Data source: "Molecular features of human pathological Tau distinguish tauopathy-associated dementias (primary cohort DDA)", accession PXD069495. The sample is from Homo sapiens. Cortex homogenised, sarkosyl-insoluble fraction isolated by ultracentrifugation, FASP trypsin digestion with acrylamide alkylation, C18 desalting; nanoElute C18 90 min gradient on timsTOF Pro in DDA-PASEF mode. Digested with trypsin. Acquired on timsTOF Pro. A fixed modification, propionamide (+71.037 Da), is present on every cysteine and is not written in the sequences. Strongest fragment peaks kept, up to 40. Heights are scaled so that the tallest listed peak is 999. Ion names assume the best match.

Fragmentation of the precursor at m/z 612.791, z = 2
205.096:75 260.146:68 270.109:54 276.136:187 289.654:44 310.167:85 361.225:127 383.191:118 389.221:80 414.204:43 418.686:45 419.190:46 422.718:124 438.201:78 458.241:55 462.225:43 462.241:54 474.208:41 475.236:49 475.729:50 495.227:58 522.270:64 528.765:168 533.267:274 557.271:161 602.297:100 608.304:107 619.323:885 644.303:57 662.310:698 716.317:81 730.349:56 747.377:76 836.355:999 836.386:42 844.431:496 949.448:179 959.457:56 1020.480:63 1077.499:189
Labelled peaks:
m/z 205.096: b2
m/z 276.136: b3
m/z 361.225: a4
m/z 389.221: b4
m/z 418.686: y7^2
m/z 419.190: y7^2 iso1
m/z 462.225: y4
m/z 533.267: y5
m/z 644.303: y6-H2O
m/z 662.310: y6
m/z 836.355: y7
m/z 949.448: y8
m/z 1020.480: y9
m/z 1077.499: y10
Possible sequences:
1. FGALCEAETGR (confidence 0.99)
Modifications: only the fixed ones
Molecular formula: C51H81N15O18S
Theoretical neutral mass: 1223.5605 Da
Intensity explained: 49%
Bond coverage: 7 of 10
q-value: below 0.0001
Protein: Agrin (AGRN, O00468)
Taxon: Homo sapiens
Order taken from the database: E8-R11